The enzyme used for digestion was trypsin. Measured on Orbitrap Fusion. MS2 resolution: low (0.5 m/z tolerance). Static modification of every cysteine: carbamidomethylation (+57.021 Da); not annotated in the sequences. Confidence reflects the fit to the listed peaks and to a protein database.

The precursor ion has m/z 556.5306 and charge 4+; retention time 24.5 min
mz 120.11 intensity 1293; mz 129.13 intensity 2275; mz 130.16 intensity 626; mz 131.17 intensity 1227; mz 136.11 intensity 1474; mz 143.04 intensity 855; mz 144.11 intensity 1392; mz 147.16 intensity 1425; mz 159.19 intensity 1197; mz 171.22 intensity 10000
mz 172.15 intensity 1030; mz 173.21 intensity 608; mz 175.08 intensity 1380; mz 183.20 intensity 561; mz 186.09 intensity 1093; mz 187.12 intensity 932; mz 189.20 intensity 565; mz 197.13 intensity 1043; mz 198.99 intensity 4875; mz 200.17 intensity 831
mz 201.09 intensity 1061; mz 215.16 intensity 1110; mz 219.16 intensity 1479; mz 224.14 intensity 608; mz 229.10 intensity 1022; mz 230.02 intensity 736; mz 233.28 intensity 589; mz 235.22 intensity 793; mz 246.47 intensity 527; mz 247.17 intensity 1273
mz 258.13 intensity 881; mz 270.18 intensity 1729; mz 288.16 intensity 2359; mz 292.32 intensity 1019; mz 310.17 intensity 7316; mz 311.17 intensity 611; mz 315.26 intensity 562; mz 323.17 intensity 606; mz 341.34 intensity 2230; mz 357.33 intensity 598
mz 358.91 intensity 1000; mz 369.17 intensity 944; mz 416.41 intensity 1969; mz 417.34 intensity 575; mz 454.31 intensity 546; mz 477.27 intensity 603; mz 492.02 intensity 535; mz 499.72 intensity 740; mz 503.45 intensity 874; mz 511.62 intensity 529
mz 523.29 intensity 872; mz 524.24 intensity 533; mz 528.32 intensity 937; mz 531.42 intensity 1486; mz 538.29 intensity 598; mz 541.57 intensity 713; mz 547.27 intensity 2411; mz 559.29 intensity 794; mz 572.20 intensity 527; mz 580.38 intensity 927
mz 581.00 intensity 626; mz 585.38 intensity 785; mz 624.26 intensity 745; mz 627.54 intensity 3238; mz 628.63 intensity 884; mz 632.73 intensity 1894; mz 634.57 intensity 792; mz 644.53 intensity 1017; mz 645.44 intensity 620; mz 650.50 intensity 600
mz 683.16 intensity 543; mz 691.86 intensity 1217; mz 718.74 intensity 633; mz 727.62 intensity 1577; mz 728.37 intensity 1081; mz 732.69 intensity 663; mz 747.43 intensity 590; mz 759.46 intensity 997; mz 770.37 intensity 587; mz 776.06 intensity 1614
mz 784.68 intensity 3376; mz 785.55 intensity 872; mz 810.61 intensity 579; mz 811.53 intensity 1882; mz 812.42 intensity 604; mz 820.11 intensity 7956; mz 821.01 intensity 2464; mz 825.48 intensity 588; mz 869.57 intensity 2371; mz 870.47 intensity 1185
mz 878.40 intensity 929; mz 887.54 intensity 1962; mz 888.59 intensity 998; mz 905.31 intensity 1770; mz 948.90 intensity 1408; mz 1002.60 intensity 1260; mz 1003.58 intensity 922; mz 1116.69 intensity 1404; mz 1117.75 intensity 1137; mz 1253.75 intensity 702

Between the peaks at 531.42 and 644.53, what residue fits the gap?
The difference is 113.11, which corresponds to leucine or isoleucine (L/I), residue mass 113.08.

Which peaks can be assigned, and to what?
171.22 [a_2], 820.11 [y_15 2+], 310.17 [b_3-H2O], 198.99 [b_2], 784.68 [y_14 2+], 627.54 [y_11 2+], 547.27 [y_15 3+], 869.57 [y_16 2+ or y_8-H2O], 288.16 [y_2], 416.41 [y_3], 887.54 [y_8], 905.31 [y_17 2+], 270.18 [y_2-H2O], 727.62 [y_13 2+], 531.42 [y_4], 948.90 [y_18 2+], 1116.69 [y_10], 175.08 [y_1], 1002.60 [y_9], 691.86 [y_12 2+], 1117.75 [y_10 13C], 644.53 [y_5], 888.59 [y_8 13C], 759.46 [y_6], 1003.58 [y_9 13C], 585.38 [b_6], 1253.75 [y_11], 770.37 [b_8], 417.34 [y_3 13C]

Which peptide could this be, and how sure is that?
VVESAVANAEHNDGADIDKLR (prob. 99%)

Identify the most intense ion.
m/z 171.22 is labelled a_2, which refers to the first 2 residues (VV), charge 1+, minus CO.

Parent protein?
Large ribosomal subunit protein uL22 (rplV, P57586), residues 50 to 70.

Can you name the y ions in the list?
y1, y2, y3, y4, y5, y6, y8, y9, y10, y11, y12, y13, y14, y15, y17 and y18.